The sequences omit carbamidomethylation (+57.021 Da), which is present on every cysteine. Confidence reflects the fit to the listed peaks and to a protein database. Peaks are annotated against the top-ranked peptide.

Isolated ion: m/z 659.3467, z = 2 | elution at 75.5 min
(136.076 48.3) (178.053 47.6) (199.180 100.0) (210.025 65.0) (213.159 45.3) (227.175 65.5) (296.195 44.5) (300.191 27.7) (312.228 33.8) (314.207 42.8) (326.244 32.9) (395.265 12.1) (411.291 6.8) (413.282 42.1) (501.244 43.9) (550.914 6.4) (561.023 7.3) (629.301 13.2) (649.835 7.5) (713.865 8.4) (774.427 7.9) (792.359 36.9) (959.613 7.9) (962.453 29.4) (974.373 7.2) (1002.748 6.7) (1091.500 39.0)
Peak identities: {"199.180": "a2", "227.175": "b2", "136.076": "imm. Y", "501.244": "y4", "1091.500": "y9", "792.359": "y6", "962.453": "y8", "629.301": "y5"}
Call: LIEGLYQPNDR 0.99
Mods: none; Elemental formula: C58H92N16O19; Explained intensity: 45%; Backbone bonds with an ion: 5 of 10; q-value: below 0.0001; Protein: Uridine 5'-monophosphate synthase (umps-1, G5EDZ2); Species: Caenorhabditis elegans; Residues the ladder does not order: G4-L5, P8-R11

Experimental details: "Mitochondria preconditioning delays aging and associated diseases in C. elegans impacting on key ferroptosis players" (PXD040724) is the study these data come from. Sampled organism(s): Caenorhabditis elegans. Sample details: material: whole worms; extract: tryptic digest of worm lysate. The proteins had been digested by trypsin. Acquired on Q Exactive.